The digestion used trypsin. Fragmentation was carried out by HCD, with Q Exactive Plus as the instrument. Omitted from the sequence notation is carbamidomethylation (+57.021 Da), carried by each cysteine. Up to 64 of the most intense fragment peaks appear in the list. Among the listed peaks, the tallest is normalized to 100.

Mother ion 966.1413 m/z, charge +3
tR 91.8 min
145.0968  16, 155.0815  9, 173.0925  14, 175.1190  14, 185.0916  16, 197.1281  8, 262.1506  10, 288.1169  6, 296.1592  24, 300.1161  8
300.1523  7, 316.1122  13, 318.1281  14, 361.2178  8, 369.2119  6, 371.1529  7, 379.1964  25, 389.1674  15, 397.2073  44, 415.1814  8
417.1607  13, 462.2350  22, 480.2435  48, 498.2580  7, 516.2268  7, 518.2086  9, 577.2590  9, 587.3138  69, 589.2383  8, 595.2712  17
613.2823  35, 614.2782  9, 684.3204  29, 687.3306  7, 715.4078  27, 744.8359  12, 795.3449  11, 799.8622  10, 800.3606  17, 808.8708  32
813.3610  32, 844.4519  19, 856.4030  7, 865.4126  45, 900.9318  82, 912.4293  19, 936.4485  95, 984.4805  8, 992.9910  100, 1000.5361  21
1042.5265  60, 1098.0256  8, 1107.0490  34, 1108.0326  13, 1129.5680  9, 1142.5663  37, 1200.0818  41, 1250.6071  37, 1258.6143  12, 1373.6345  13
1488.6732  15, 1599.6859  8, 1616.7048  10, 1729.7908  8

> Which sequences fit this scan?
[Gln->pyro-Glu]-QIATTDAEVLAALQDDEEGVEKPEVSR [confident]

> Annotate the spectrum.
145.0968 int AT-CO; 155.0815 int AT-H2O; 173.0925 int AT; 175.1190 y1; 197.1281 a2; 262.1506 y2; 288.1169 int TDA; 296.1592 b3; 300.1161 int TTD-H2O; 300.1523 int AEV; 316.1122 int DAE; 318.1281 int TTD; 361.2178 y3; 369.2119 a4; 379.1964 b4-H2O; 389.1674 int ATTD; 397.2073 b4; 415.1814 int DAEV; 417.1607 int TDAE; 480.2435 b5-H2O; 498.2580 b5; 587.3138 y5; 595.2712 b6-H2O; 613.2823 b6; 684.3204 b7; 687.3306 y12++; 715.4078 y6; 744.8359 y13++; 795.3449 b8-H2O; 799.8622 y14-H2O++; 800.3606 y14-NH3++; 808.8708 y14++; 813.3610 b8; 844.4519 y7; 856.4030 y15-H2O++; 865.4126 y15++; 900.9318 y16++; 912.4293 b9; 936.4485 y17++; 984.4805 y18-NH3++; 992.9910 y18++; 1000.5361 y9; 1042.5265 y19++; 1107.0490 y20++; 1129.5680 y10; 1142.5663 y21++; 1200.0818 y22++; 1250.6071 y23++; 1258.6143 y11; 1373.6345 y12; 1488.6732 y13

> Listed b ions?
b3, b4, b5, b6, b7, b8 and b9.